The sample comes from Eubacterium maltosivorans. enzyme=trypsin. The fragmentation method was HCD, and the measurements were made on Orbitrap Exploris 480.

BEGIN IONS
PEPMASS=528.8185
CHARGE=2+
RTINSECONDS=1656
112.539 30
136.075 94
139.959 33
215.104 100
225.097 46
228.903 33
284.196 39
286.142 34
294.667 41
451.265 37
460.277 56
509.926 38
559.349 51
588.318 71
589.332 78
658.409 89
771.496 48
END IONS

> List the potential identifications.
{"VDALVVALEK": "confident"}

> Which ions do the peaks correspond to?
b(2) 215.104, internal-ALV 284.196, b(3) 286.142, y(4) 460.277, y(5) 559.349, y(6) 658.409, y(7) 771.496

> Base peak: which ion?
What appears at m/z 215.104 is b(2), namely the first 2 residues (VD), charge 1+.

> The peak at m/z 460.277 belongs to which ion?
m/z 460.277 is y(4): the last 4 residues (ALEK), charge 1+.

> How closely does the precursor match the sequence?
The calculated m/z comes out at 528.8186, for an error of -0.2 ppm.